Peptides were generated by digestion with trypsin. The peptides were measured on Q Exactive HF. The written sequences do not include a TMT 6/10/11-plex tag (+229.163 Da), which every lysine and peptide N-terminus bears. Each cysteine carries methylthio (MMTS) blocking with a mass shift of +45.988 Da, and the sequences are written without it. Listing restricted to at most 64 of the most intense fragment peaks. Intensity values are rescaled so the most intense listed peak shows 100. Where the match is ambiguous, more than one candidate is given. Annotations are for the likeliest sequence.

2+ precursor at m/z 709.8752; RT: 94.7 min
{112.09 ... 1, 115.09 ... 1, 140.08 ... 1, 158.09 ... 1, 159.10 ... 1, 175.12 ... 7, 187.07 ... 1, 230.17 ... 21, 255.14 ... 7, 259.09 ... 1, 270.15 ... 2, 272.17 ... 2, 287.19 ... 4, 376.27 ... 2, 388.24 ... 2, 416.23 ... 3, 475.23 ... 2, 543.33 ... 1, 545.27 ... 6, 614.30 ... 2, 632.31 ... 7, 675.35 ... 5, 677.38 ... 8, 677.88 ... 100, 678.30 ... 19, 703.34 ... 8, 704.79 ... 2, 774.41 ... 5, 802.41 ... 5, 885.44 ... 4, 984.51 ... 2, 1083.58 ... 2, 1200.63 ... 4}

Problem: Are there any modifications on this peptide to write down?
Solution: Affirmative: oxidation on M7.

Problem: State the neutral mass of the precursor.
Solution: 1417.736 Da, which is the difference m/z − 1.00728 multiplied by 2.

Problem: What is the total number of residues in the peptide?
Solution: The peptide has 11 residues.

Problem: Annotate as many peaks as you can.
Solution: 112.09 = imm R-NH3, 158.09 = y1-NH3, 175.12 = y1, 230.17 = intact tag, 255.14 = y2-NH3, 272.17 = y2, 287.19 = b1, 388.24 = a2, 416.23 = b2, 545.27 = b3, 614.30 = b4-H2O, 632.31 = b4, 675.35 = a5, 677.88 = p-CH4SO^2, 703.34 = b5, 774.41 = a6, 802.41 = b6, 885.44 = b7-CH4SO, 984.51 = b8-CH4SO, 1083.58 = b9-CH4SO

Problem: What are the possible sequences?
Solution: GEESAVM(ox)VVPR (99%)

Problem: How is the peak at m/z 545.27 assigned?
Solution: For m/z 545.27, the assignment is b3: the first 3 residues (GEE), charge 1+.